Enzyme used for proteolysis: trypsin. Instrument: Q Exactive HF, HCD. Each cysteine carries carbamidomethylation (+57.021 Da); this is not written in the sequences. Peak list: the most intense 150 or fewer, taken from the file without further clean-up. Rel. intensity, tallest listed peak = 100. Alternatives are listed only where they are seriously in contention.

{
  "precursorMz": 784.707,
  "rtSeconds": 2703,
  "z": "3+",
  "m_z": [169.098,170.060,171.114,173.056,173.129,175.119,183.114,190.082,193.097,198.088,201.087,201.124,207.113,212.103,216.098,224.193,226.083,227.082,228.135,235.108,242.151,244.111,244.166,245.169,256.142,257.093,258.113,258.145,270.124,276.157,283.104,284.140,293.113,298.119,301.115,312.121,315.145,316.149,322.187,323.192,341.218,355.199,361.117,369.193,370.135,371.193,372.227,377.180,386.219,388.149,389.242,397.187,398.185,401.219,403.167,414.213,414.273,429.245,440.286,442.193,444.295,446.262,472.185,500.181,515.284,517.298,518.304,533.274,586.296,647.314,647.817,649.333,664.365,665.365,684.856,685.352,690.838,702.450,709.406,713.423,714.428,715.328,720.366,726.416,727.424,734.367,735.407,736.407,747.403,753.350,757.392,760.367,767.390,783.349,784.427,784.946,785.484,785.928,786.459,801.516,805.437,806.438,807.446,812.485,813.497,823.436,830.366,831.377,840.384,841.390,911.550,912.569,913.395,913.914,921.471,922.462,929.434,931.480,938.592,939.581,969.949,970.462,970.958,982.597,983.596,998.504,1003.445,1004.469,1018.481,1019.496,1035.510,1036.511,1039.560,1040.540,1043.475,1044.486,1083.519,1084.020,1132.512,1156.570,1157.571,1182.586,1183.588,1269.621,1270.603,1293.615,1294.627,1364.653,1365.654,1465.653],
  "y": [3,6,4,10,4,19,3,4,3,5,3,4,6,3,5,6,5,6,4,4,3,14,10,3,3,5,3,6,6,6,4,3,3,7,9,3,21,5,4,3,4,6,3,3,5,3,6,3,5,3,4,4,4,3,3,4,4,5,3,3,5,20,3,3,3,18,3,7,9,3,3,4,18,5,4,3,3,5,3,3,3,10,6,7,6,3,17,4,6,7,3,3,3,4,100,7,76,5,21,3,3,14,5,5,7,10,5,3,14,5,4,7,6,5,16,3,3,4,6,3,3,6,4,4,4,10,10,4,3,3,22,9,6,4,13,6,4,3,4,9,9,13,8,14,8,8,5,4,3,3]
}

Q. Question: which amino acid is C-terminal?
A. Arginine (R).

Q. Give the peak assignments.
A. y1 +R 175.12, y3 +PE 401.22, y6 +GGA 586.30, y7 +E 715.33, y8 +D 830.37, y9 +V 929.43, y10 +N 1043.48, y11 +I 1156.57, y12 +H 1293.62, y12²⁺ 647.31, y13 +A 1364.65, y17²⁺ 913.40, y18²⁺ +I 969.95, y21²⁺ +GAV 1083.52, b2 +WG 244.11, b3 +A 315.15, b4 +V 414.21, b14-NH3²⁺ 753.35, a4 386.22, int GAV 228.14, int AHI 322.19, int GAVI 341.22, int CAE 361.12, b3 M+1 316.15, y12²⁺ M+1 647.82, y8 M+1 831.38, y10 M+1 1044.49, y21²⁺ M+1 1084.02, y11 M+1 1157.57, y12 M+1 1294.63, y13 M+1 1365.65

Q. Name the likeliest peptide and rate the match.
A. WGAVICAETAHINVDEGGAPER
Match confidence: 0.99

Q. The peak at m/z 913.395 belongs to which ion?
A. Peak at m/z 913.395, assigned y17²⁺: the last 17 residues (CAETAHINVDEGGAPER), charge 2+.

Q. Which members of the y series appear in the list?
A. y1, y3, y6, y7, y8, y9, y10, y11, y12, y13, y17, y18 and y21.

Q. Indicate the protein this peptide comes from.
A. Low specificity L-threonine aldolase (OGH68_04260, A0ABY6I1B2), residues 93 to 114.